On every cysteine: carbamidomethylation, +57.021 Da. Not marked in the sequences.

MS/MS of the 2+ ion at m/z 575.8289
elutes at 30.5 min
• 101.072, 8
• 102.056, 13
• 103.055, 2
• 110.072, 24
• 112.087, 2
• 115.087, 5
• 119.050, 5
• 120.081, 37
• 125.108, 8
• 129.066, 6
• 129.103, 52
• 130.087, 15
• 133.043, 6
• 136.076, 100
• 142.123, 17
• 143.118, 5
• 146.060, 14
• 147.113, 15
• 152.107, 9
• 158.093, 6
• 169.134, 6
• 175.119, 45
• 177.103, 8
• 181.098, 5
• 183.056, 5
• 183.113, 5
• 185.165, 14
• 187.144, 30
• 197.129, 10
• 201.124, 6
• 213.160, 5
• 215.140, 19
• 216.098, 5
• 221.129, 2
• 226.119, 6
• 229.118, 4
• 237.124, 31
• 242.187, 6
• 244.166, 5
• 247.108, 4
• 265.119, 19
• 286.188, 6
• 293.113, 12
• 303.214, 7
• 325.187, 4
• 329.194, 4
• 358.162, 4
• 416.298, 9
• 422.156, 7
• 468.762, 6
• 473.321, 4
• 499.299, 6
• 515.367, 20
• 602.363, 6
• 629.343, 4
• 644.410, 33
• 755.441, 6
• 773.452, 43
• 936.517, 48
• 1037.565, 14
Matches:
1. LTYEEVLKR (prob. 99%)
PTMs: none
Bond coverage: 8 of 8
Protein match: Inter-alpha-trypsin inhibitor heavy chain H1 (ITIH1, A0A9L0S1S1)
Residues: 161-169
Taxon: Equus caballus
Residues whose order the peaks leave open: none
Matched peaks: 102.056 [E immonium] | 112.087 [R-NH3 immonium] | 136.076 [Y immonium] | 158.093 [y(1)-NH3] | 175.119 [y(1)] | 185.165 [internal VL-CO] | 187.144 [a(2)] | 197.129 [b(2)-H2O] | 201.124 [internal EV-CO] | 213.160 [internal VL] | 215.140 [b(2)] | 229.118 [internal EV] | 237.124 [internal TY-CO] | 242.187 [internal LK] | 247.108 [internal TY-H2O] | 265.119 [internal TY] | 286.188 [y(2)-NH3] | 293.113 [internal YE] | 303.214 [y(2)] | 358.162 [internal EEV] | 416.298 [y(3)] | 422.156 [internal YEE] | 468.762 [y(7)++] | 515.367 [y(4)] | 644.410 [y(5)] | 755.441 [y(6)-H2O] | 773.452 [y(6)] | 936.517 [y(7)] | 1037.565 [y(8)]

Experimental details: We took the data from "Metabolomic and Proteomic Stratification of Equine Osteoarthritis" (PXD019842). Species sampled: Equus caballus. The sample: material: synovial fluid; extract: native (no depletion). Enzymatic digestion was performed using trypsin. Spectra from Q Exactive.